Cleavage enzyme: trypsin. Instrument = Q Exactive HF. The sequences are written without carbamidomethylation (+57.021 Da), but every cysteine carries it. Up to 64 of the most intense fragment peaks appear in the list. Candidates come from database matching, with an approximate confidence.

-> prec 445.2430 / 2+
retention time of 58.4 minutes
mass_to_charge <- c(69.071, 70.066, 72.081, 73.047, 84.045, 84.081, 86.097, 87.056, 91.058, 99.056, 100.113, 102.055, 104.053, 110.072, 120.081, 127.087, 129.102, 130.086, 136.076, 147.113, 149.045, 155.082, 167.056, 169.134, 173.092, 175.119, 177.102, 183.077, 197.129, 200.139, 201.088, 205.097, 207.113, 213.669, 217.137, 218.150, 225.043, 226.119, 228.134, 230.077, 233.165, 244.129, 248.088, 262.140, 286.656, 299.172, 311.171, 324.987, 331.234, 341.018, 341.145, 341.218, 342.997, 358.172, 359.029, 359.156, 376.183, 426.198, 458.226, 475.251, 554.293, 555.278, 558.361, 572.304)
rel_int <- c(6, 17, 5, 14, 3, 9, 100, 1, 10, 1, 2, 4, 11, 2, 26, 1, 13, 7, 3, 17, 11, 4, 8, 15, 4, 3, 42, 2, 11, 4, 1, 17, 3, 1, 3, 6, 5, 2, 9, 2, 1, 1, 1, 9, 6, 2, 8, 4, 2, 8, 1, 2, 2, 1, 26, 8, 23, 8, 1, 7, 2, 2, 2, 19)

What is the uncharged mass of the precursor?
888.471 Da, i.e. (m/z − 1.00728) × 2.

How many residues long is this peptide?
It has 8 residues.

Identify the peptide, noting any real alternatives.
GFIPVNDK - high, 99%

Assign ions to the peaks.
147.113 → y1 +K
262.140 → y2 +D
376.183 → y3 +N
475.251 → y4 +V
572.304 → y5 +P
286.656 → y5++
205.097 → b2 +GF
129.102 → y1-H2O
130.086 → y1-NH3
244.129 → y2-H2O
358.172 → y3-H2O
359.156 → y3-NH3
458.226 → y4-NH3
554.293 → y5-H2O
555.278 → y5-NH3
177.102 → a2
169.134 → internal PV-CO
197.129 → internal PV
230.077 → internal ND
311.171 → internal PVN
426.198 → internal PVND
70.066 → Imm-P
72.081 → Imm-V
84.081 → Imm-K-NH3
86.097 → Imm-L/I
87.056 → Imm-N
120.081 → Imm-F